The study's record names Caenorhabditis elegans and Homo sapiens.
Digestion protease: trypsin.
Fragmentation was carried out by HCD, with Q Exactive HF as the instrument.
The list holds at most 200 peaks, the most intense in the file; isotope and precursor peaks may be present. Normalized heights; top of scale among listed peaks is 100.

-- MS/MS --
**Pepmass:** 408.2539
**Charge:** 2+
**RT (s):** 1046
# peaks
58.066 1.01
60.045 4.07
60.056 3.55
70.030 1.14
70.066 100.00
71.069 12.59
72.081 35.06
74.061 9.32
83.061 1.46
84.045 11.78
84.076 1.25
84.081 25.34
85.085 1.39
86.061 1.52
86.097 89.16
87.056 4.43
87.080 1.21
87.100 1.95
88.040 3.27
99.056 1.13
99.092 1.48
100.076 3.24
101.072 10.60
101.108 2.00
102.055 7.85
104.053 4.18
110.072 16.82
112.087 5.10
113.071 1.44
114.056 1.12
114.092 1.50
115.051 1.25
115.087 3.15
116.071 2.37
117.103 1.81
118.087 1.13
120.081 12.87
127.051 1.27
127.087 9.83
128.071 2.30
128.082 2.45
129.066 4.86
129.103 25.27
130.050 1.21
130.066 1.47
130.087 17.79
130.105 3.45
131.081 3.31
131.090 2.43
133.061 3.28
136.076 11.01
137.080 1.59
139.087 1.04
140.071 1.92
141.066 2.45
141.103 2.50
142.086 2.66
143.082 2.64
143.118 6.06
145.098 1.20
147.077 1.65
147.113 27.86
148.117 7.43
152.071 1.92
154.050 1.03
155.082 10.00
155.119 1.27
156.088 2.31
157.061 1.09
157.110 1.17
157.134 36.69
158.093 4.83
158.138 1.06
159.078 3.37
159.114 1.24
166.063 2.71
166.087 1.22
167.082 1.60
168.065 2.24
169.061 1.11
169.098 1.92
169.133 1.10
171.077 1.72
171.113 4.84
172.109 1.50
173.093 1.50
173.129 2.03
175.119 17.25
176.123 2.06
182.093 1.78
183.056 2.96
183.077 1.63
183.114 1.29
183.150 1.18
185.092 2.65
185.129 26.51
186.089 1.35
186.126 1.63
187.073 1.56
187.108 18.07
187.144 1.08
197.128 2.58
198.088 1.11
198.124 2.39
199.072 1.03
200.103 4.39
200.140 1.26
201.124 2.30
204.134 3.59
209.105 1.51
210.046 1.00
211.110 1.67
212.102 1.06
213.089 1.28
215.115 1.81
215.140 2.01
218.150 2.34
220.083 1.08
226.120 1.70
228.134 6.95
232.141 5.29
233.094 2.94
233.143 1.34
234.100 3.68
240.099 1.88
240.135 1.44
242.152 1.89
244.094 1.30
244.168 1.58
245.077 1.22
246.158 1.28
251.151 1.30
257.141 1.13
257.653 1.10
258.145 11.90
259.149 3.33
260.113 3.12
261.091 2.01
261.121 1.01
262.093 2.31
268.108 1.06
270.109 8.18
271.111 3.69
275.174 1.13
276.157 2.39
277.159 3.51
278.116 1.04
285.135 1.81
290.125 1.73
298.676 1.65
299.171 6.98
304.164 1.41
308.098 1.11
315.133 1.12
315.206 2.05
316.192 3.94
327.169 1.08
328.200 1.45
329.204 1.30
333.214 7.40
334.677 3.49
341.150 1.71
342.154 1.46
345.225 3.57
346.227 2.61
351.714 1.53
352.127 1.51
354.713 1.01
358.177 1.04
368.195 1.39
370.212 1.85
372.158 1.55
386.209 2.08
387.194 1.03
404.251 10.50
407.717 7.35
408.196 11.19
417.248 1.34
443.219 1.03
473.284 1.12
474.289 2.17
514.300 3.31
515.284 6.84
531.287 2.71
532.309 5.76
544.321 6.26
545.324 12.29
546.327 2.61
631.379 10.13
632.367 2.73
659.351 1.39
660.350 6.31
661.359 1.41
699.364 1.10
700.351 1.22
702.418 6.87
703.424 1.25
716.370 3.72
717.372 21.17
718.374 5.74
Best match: LAVQAK[+58.0055]K (0.75); else none of these (0.25)
Annotated peaks: 147.113: y1, 333.214: y2, 404.251: y3, 532.309: y4, 631.379: y5, 316.192: y5++, 702.418: y6, 351.714: y6++, 185.129: b2, 129.103: y1-H2O, 130.087: y1-NH3, 315.206: y2-H2O, 514.300: y4-H2O, 515.284: y4-NH3, 258.145: y4-NH3++, 157.134: a2, 299.171: internal AVQ, 370.212: internal AVQA, 72.081: immonium V, 84.045: immonium Q-NH3, 84.081: immonium K-NH3, 86.097: immonium L/I, 101.072: immonium Q, 101.108: immonium K, 85.085: immonium K-NH3 iso1, 87.100: immonium L/I iso1, 131.090: y1-NH3 iso1, 148.117: y1 iso1, 158.138: a2 iso1, 703.424: y6 iso1